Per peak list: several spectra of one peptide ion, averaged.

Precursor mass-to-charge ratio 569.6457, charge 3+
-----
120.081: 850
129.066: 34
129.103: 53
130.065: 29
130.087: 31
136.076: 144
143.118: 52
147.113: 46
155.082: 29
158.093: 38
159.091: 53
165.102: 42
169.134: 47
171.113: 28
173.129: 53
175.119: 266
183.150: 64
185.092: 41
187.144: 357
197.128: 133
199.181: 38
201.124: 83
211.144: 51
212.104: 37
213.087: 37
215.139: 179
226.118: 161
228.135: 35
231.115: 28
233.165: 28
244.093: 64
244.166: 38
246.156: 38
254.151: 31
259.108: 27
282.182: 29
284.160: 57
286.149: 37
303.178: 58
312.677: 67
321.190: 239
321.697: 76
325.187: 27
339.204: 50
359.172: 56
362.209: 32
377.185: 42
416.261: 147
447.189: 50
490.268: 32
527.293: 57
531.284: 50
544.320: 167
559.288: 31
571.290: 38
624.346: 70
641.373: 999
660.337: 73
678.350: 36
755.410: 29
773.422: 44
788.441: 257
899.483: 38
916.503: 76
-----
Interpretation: TLFQTSLQFPQIQR 0.99
Modified residues: none; Chemical formula: C78H123N21O22; Theoretical neutral mass: 1705.9152 Da; Matched intensity: 76%; Cleavages seen: 11 of 13; From protein: Fumarate reductase flavoprotein subunit (frdA, P00363)
Labelled peaks: 175.119 (y1); 303.178 (y2); 416.261 (y3); 544.320 (y4); 641.373 (y5); 321.190 (y5^2); 788.441 (y6); 916.503 (y7); 215.139 (b2); 362.209 (b3); 490.268 (b4); 678.350 (b6); 158.093 (y1-17); 286.149 (y2-17); 527.293 (y4-17); 624.346 (y5-17); 312.677 (y5-17^2); 197.128 (b2-18); 660.337 (b6-18); 773.422 (b7-18); 187.144 (a2); 173.129 (int(SL-28)); 201.124 (int(SL)); 226.118 (int(PQ)); 339.204 (int(PQI)); 359.172 (int(FQT-18)); 377.185 (int(FQT)); 120.081 (imm(F)); 321.697 (y5^2+i)

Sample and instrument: Source species: Escherichia coli. MS2 fragmentation method: HCD.